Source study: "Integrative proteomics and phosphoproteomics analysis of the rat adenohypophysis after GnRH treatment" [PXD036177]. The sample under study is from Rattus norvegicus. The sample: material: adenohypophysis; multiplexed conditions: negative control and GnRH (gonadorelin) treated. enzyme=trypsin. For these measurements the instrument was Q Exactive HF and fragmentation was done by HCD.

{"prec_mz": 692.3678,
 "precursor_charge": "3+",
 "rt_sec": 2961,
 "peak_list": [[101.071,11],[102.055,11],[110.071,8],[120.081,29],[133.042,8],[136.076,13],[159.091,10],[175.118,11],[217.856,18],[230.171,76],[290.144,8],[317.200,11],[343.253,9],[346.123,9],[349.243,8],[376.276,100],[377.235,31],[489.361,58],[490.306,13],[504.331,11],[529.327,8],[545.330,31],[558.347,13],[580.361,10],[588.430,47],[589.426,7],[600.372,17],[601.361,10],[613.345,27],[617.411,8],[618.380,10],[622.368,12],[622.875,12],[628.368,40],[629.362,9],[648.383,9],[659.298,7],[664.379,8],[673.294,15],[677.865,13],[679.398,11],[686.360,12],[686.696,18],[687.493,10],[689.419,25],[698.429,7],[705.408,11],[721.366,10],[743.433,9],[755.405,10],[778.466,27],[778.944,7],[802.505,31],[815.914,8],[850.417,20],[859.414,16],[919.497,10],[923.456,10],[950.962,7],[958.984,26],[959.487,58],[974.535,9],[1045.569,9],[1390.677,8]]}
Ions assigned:
m/z 101.071: imm(Q)
m/z 102.055: imm(E)
m/z 120.081: imm(F)
m/z 133.042: imm(C(cam))
m/z 230.171: tag ion
m/z 317.200: b1
m/z 376.276: y1
m/z 504.331: y2
m/z 613.345: y8++
m/z 617.411: y3
m/z 677.865: y9++
m/z 686.360: precursor-H2O+++
m/z 686.696: precursor-NH3+++
m/z 721.366: b4
m/z 815.914: y11++
m/z 850.417: b5
Candidate: (+229.16)-SQFEELC(+57.02)AELLQK(+229.16) plus a sodium ion in place of a proton (+21.982 Da), site not determined (prob. 0.90)
Organism: Rattus norvegicus; Precursor neutral mass: 2074.082 Da